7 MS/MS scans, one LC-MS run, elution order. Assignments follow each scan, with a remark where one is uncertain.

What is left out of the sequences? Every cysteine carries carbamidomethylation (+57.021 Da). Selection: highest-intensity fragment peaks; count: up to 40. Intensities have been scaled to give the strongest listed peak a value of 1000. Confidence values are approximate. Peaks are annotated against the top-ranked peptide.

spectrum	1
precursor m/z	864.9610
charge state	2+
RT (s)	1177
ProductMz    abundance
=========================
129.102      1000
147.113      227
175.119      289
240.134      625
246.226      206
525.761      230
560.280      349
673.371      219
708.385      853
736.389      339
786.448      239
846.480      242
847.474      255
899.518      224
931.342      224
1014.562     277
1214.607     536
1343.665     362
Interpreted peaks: 175.12 y(1) +R | 560.28 y(4) +EQQ | 673.37 y(5) +L | 786.45 y(6) +L | 899.52 y(7) +L | 1014.56 y(8) +D | 1343.67 y(11) +EEA | 736.39 y(12)++ +K | 240.13 b(2)-H2O
Candidates:
* KEKEEADLLLEQQR | confident
Calculated monoisotopic mass: 1727.9054 Da
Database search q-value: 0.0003
Precursor neutral mass: 1727.907 Da

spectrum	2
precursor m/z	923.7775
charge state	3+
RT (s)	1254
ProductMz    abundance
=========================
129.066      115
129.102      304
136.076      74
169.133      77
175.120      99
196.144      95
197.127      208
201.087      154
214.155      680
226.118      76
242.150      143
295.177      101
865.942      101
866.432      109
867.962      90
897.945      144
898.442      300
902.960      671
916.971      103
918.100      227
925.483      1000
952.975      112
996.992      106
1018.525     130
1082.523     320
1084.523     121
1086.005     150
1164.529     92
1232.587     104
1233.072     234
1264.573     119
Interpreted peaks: 175.12 y(1) +R | 1082.52 y(10) | 897.95 y(18)++ | 1164.53 y(24)++ | 1264.57 y(26)++ +AE | 242.15 b(2) +QI | 1018.53 y(10)-CH4SO | 865.94 y(18)-CH4SO++ | 1232.59 y(26)-CH4SO++ | 295.18 b(3)-H2O | 1233.07 b(26)-NH3++ | 214.16 a(2) | 918.10 parent-NH3+++ | 136.08 imm Y | 898.44 y(18)++ isotope
Candidates:
* QIAESANSSSPQSSAGGKPAM[Oxidation]SYASALR | possible
Precursor neutral mass: 2768.311 Da

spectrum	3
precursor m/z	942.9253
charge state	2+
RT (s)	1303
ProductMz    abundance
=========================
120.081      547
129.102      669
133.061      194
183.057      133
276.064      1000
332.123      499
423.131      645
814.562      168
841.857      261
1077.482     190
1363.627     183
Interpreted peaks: 1077.48 y(9) | 1363.63 y(12) +TGK | 276.06 b(2) +DC | 423.13 b(3) +F | 129.10 y(1)-H2O | 120.08 imm F
Candidates:
* DCFVTGKWEDDKDAAK | probable
Calculated monoisotopic mass: 1883.8360 Da
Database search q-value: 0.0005
Organism: Homo sapiens
Precursor neutral mass: 1883.836 Da

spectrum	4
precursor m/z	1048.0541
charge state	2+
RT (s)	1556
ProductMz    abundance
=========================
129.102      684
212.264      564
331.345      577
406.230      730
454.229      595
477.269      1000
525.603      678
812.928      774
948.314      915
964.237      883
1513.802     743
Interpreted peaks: 406.23 y(4) | 477.27 y(5) +A | 1513.80 y(14) | 454.23 b(4) | 129.10 y(1)-H2O | 812.93 y(15)-NH3++
Candidates:
* [Gln->pyro-Glu]-QKVDQPLKDQENLVASTAK | possible
Precursor neutral mass: 2094.094 Da

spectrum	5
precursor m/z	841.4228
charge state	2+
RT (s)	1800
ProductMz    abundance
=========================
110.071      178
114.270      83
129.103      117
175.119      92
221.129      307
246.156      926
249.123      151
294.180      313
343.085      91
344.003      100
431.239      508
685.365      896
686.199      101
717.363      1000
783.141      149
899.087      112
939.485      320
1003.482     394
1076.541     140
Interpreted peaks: 175.12 y(1) +R | 246.16 y(2) +A | 1003.48 y(9) | 717.36 y(13)++ | 249.12 b(2) +TF | 939.49 y(9)-CH4SO | 1076.54 y(10)-CH4SO | 685.37 y(13)-CH4SO++ | 221.13 a(2) | 294.18 internal-PPV | 431.24 internal-PPVH | 110.07 imm H
Candidates:
* TFPPVHPLDVM[Oxidation]ADAR | probable
Calculated monoisotopic mass: 1680.8294 Da
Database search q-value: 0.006
Organism: Homo sapiens
Precursor neutral mass: 1680.831 Da

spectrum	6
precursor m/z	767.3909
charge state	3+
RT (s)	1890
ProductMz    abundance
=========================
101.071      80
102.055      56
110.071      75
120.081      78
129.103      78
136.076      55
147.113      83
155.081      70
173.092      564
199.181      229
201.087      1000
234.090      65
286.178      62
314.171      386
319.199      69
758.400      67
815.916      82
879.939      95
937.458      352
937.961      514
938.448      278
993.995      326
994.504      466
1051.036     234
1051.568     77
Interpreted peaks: 147.11 y(1) +K | 319.20 y(3) +TA | 758.40 y(13)++ | 815.92 y(14)++ +D | 879.94 y(15)++ +Q | 937.46 y(16)++ +D | 994.00 y(17)++ +I | 201.09 b(2) +AE | 314.17 b(3) +I | 129.10 y(1)-H2O | 173.09 a(2) | 286.18 a(3) | 101.07 imm Q | 102.06 imm E | 110.07 imm H | 136.08 imm Y | 937.96 y(16)++ isotope | 994.50 y(17)++ isotope
Candidates:
* AEIIDQDLYERLEHGQATAK | probable
Calculated monoisotopic mass: 2299.1444 Da
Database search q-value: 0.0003
Organism: Homo sapiens
Precursor neutral mass: 2299.151 Da

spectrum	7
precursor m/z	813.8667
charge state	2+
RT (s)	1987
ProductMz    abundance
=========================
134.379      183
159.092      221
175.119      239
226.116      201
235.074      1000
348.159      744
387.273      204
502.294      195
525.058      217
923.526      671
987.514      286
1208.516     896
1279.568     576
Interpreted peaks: 175.12 y(1) +R | 387.27 y(3) +IV | 502.29 y(4) +D | 1208.52 y(10) | 1279.57 y(11) +A | 235.07 b(2) +M[Oxidation]S | 348.16 b(3) +L | 159.09 imm W
Candidates:
* M[Oxidation]SLASCGTDWDIVR | probable
Calculated monoisotopic mass: 1625.7178 Da
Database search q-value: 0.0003
Organism: Homo sapiens
Precursor neutral mass: 1625.719 Da

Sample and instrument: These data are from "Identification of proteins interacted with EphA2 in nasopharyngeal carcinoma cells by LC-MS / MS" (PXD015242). The sample is from Homo sapiens. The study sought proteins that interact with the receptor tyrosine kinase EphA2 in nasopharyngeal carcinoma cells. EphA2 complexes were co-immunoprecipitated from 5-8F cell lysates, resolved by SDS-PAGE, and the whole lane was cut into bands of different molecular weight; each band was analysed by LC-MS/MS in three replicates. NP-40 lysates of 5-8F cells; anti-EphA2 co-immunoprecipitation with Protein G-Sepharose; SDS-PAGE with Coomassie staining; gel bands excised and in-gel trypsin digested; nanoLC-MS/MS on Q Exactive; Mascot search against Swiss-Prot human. Conditions of this sample: strain: 5-8F nasopharyngeal carcinoma cell line; material: cell lysate; health: nasopharyngeal carcinoma; extract: anti-EphA2 co-immunoprecipitate, SDS-PAGE in-gel tryptic digest. Proteins were proteolysed with trypsin. Mass spectrometer: Q Exactive. Fragmentation method: HCD.